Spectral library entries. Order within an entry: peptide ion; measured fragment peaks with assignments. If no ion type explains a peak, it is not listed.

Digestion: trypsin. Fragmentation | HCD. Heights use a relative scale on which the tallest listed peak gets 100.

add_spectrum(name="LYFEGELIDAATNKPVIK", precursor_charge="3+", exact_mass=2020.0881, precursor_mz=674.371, msms=[(102.055, 3, "imm. E"), (120.081, 36, "imm. F"), (129.102, 9, "y1-18"), (130.086, 7, "y1-17"), (136.076, 100, "imm. Y"), (147.113, 11, "y1"), (187.071, 8, "EG internal"), (197.129, 4, "PV internal"), (249.124, 15, "FE-28 internal"), (249.160, 78, "a2"), (260.197, 9, "y2"), (277.118, 18, "FE internal"), (277.155, 29, "b2"), (283.144, 11, "YF-28 internal"), (298.103, 5, "EGE-18 internal"), (300.155, 17, "GEL internal"), (310.212, 3, "PVI internal"), (311.139, 4, "YF internal"), (316.114, 11, "EGE internal"), (334.140, 8, "FEG internal"), (342.203, 3, "LID internal"), (344.193, 3, "TNK internal"), (413.240, 3, "GELI internal"), (424.223, 3, "b3"), (429.198, 6, "EGEL internal"), (438.308, 2, "y4-18"), (456.318, 23, "y4"), (463.183, 9, "FEGE internal"), (528.807, 3, "y10^2"), (584.414, 5, "y5"), (585.348, 3, "y11^2"), (585.849, 4, "y11^2+i"), (641.890, 3, "y12^2"), (642.393, 4, "y12^2+i"), (698.456, 5, "y6"), (734.922, 5, "y14^2"), (735.423, 8, "y14^2+i"), (799.510, 11, "y7"), (870.541, 13, "y8"), (872.978, 3, "y16^2"), (873.478, 7, "y16^2+i"), (941.577, 14, "y9"), (1038.594, 3, "y10-18"), (1039.588, 3, "y10-17"), (1056.605, 32, "y10"), (1169.689, 15, "y11"), (1170.692, 16, "y11+i"), (1282.771, 5, "y12"), (1283.774, 7, "y12+i"), (1468.842, 2, "y14"), (1469.841, 3, "y14+i")])
Estimated probability: 99%

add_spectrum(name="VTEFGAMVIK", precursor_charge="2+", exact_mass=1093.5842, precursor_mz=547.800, msms=[(102.055, 17, "imm. E"), (104.053, 9, "imm. M"), (120.081, 22, "imm. F"), (129.102, 23, "y1-18"), (130.086, 13, "y1-17"), (147.113, 32, "y1"), (173.129, 97, "a2"), (183.113, 70, "b2-18"), (201.123, 47, "b2"), (203.103, 42, "TE-28 internal"), (213.087, 10, "TE-18 internal"), (231.098, 29, "TE internal"), (260.107, 20, "GAM internal"), (260.197, 32, "y2"), (276.135, 11, "FGA internal"), (312.156, 27, "b3-18"), (359.175, 25, "GAMV internal"), (359.266, 22, "y3"), (405.178, 8, "EFGA internal"), (407.175, 16, "FGAM internal"), (459.222, 5, "b4-18"), (490.306, 22, "y4"), (561.341, 7, "y5"), (618.365, 72, "y6"), (718.325, 8, "b7-18"), (736.332, 8, "b7"), (765.434, 100, "y7"), (876.464, 14, "y8-18"), (894.476, 74, "y8"), (977.507, 6, "y9-18"), (995.524, 46, "y9")])
Estimated probability: 99%

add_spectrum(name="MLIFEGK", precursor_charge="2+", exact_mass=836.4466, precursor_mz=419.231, msms=[(104.053, 55, "imm. M"), (120.081, 26, "imm. F"), (129.102, 18, "y1-18"), (130.086, 8, "y1-17"), (147.113, 11, "y1"), (186.124, 7, "y2-18"), (187.108, 3, "y2-17"), (199.181, 8, "LI-28 internal"), (204.134, 56, "y2"), (217.137, 100, "a2"), (227.175, 7, "LI internal"), (233.165, 13, "IF-28 internal"), (245.132, 17, "b2"), (249.124, 4, "FE-28 internal"), (261.160, 9, "IF internal"), (277.118, 7, "FE internal"), (315.167, 27, "y3-18"), (333.177, 28, "y3"), (334.141, 5, "FEG internal"), (374.246, 3, "LIF internal"), (390.202, 3, "IFE internal"), (447.225, 2, "IFEG internal"), (462.237, 2, "y4-18"), (480.246, 45, "y4"), (593.330, 37, "y5"), (706.414, 18, "y6")])
Estimated probability: 99%

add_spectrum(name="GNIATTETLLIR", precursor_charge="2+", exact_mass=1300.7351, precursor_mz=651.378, msms=[(102.055, 4, "imm. E"), (155.045, 13, "b2-17"), (157.134, 6, "IA-28 internal"), (172.072, 76, "b2"), (173.092, 3, "AT internal"), (175.119, 19, "y1"), (185.129, 4, "IA internal"), (199.181, 4, "LL-28 internal"), (200.139, 4, "NI-28 internal"), (227.176, 3, "LL internal"), (228.135, 3, "NI internal"), (257.161, 12, "a3"), (268.129, 4, "b3-17"), (285.156, 35, "b3"), (288.203, 6, "y2"), (339.167, 3, "b4-17"), (356.193, 4, "b4"), (401.287, 8, "y3"), (500.297, 5, "y9-18^2"), (514.372, 8, "y4"), (615.419, 21, "y5"), (744.464, 23, "y6"), (770.367, 4, "b8-18"), (827.496, 3, "y7-18"), (845.510, 40, "y7"), (928.545, 5, "y8-18"), (946.557, 93, "y8"), (999.584, 18, "y9-18"), (1017.595, 100, "y9")])
Estimated probability: 99%

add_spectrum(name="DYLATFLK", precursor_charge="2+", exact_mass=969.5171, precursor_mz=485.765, msms=[(120.081, 9, "imm. F"), (129.102, 6, "y1-18"), (130.086, 4, "y1-17"), (136.076, 23, "imm. Y"), (147.113, 10, "y1"), (157.134, 2, "LA-28 internal"), (185.129, 3, "LA internal"), (221.128, 4, "TF-28 internal"), (233.165, 3, "FL-28 internal"), (242.186, 2, "y2-18"), (249.124, 5, "TF internal"), (251.102, 100, "a2"), (260.197, 13, "y2"), (261.087, 2, "b2-18"), (261.160, 1, "FL internal"), (268.165, 5, "LAT-18 internal"), (279.097, 15, "b2"), (286.176, 6, "LAT internal"), (302.150, 14, "ATF-18 internal"), (320.160, 4, "ATF internal"), (362.207, 2, "TFL internal"), (392.181, 2, "b3"), (407.265, 8, "y3"), (433.244, 5, "LATF internal"), (508.313, 11, "y4"), (561.339, 3, "y5-18"), (579.350, 27, "y5"), (674.424, 2, "y6-18"), (692.434, 29, "y6")])
Estimated probability: 99%